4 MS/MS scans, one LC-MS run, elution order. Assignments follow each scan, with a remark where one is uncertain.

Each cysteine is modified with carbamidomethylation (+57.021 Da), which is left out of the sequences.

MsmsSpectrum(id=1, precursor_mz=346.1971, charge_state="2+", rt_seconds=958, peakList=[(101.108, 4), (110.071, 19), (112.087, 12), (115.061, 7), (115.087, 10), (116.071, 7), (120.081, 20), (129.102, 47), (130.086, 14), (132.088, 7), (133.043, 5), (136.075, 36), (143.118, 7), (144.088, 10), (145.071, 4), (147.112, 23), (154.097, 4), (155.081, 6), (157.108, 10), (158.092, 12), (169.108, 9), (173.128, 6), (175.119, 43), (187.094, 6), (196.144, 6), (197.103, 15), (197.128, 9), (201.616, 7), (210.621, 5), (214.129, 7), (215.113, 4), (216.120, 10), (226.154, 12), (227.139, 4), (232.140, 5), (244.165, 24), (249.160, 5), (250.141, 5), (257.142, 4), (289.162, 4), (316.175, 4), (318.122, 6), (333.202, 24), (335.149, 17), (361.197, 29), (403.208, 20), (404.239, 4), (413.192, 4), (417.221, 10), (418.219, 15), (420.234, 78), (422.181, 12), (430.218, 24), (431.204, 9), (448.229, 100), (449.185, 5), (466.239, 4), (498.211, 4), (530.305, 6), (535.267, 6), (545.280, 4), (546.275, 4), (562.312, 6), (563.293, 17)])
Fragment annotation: {"147.112": "y1 +K", "244.165": "y2 +P", "448.229": "b5", "545.280": "b6 +P", "130.086": "y1-NH3", "226.154": "y2-H2O", "227.139": "y2-NH3", "430.218": "b5-H2O", "129.102": "a2", "420.234": "a5", "101.108": "immonium K", "110.071": "immonium H"}
Match: VGGPHPK (40%)

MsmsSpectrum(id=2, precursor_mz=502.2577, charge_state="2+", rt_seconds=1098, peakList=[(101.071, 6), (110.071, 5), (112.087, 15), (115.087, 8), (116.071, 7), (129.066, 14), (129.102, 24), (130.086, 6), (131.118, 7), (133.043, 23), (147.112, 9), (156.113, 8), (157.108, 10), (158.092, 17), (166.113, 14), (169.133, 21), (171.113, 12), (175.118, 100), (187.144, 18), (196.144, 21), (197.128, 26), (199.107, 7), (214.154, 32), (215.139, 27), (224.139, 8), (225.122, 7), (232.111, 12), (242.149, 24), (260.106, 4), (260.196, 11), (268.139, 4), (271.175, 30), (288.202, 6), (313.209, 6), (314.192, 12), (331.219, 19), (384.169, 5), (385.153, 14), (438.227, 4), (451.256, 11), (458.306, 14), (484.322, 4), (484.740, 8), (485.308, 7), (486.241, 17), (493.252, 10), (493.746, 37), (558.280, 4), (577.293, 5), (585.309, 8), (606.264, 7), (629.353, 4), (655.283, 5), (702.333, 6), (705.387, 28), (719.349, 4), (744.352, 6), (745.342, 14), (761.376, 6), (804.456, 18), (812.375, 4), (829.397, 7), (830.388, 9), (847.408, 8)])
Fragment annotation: {"175.118": "y1 +R", "331.219": "y2 +R", "438.227": "y7^2+", "242.149": "b2 +QI", "829.397": "b7", "157.108": "y1-H2O", "158.092": "y1-NH3", "313.209": "y2-H2O", "314.192": "y2-NH3", "486.241": "y4-NH3", "585.309": "y5-NH3", "744.352": "y6-H2O", "745.342": "y6-NH3", "224.139": "b2-H2O", "225.122": "b2-NH3", "384.169": "b3-H2O", "385.153": "b3-NH3", "655.283": "b6-H2O", "812.375": "b7-NH3", "101.071": "a1", "214.154": "a2", "493.252": "precursor-H2O^2+", "493.746": "precursor-NH3^2+", "232.111": "internal CV-CO", "260.106": "internal CV", "112.087": "immonium R-NH3", "133.043": "immonium C(cam)"}
Match: QICVGDRR (90%)
Precursor mass error: -2.0 ppm

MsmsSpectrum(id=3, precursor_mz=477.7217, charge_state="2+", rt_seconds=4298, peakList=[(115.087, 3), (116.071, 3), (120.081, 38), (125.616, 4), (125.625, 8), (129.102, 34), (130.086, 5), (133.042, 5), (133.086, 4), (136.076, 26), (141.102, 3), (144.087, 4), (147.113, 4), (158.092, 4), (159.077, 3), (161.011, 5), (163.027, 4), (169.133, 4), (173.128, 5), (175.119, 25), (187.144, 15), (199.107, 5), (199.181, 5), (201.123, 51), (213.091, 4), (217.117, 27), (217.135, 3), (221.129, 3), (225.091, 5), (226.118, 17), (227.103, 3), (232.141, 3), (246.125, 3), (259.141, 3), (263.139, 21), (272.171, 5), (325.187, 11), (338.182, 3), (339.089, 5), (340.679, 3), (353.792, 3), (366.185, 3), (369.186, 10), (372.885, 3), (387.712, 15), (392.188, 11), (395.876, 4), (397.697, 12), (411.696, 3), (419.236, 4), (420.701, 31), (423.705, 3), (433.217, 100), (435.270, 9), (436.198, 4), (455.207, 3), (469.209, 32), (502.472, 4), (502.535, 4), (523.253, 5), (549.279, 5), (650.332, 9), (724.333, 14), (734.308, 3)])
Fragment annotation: -
Match: no confident match

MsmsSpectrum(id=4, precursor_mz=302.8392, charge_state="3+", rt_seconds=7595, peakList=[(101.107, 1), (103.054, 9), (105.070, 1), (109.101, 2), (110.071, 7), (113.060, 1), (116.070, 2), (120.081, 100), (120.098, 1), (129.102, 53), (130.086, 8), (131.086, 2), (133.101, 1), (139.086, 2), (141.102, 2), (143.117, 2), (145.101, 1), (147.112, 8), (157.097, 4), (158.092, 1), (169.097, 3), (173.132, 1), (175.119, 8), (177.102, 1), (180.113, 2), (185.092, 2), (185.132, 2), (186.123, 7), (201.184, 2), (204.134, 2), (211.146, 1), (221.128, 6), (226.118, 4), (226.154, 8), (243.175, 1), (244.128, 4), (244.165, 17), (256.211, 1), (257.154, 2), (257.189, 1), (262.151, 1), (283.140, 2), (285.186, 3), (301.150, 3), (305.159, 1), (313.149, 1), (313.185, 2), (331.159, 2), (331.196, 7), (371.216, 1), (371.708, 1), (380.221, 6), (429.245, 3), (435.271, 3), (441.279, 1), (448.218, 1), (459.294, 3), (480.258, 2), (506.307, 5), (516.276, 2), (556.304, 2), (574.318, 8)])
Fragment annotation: {"147.112": "y1 +K", "244.165": "y2 +P", "331.196": "y3 +S", "459.294": "y4 +K", "574.318": "y5 +D", "380.221": "y7^2+ +GK", "448.218": "b4", "129.102": "y1-H2O", "130.086": "y1-NH3", "226.154": "y2-H2O", "313.185": "y3-H2O", "157.097": "y3-H2O^2+", "441.279": "y4-H2O", "556.304": "y5-H2O", "371.216": "y7-H2O^2+", "371.708": "y7-NH3^2+", "158.092": "b3-H2O^2+", "177.102": "a2", "185.092": "internal SP", "186.123": "internal GK", "244.128": "internal KD", "301.150": "internal GKD", "313.149": "internal DKS-H2O", "331.159": "internal DKS", "429.245": "internal GKDK", "101.107": "immonium K", "120.081": "immonium F"}
Match: FGKDKSPK (99%)
Precursor mass error: -1.4 ppm; Protein: Lactotransferrin (LTF, P02788)

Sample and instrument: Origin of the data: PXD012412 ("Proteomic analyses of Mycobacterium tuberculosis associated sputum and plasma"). Species in the dataset: Mycobacterium tuberculosis and Homo sapiens. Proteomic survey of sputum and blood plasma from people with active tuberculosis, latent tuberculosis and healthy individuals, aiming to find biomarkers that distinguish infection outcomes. Recorded for this sample: extract: FASP tryptic digest. Enzyme used for proteolysis: trypsin. Mass spectrometer Q Exactive, fragmentation HCD.